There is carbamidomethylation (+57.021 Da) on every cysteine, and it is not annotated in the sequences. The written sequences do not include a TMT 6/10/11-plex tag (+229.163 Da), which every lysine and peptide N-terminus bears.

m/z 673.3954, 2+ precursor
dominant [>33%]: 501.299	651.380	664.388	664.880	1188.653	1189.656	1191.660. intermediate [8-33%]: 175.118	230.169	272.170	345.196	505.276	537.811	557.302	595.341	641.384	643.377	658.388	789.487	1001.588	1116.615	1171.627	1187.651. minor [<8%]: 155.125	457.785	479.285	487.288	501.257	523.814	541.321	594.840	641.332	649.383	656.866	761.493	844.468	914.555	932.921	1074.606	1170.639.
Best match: DSKPSTPR
Estimated confidence: 0.99
Modified residues: only the fixed ones | Molecular formula: C52[13C]8H102N14[15N]2O18 | Precursor mass error: -0.3 ppm | Backbone bonds with an ion: 6 of 7 | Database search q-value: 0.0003 | Species: Felis catus | Precursor neutral mass: 1344.776 Da
Peak identities: 175.118 y1; 272.170 y2; 557.302 y5; 914.555 y6; 457.785 y6++; 1001.588 y7; 501.299 y7++; 345.196 b1; 789.487 b3; 487.288 b5++; 1074.606 b6; 537.811 b6++; 761.493 a3; 664.388 prec-H2O++; 664.880 prec-NH3++; 230.169 cleaved tag

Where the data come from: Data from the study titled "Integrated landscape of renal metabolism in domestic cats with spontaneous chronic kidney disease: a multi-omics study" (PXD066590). Sample from Felis catus. Recorded for this sample: material: kidney cortex. The peptides come from proteins digested with trypsin. Acquisition was done on Orbitrap Fusion Lumos.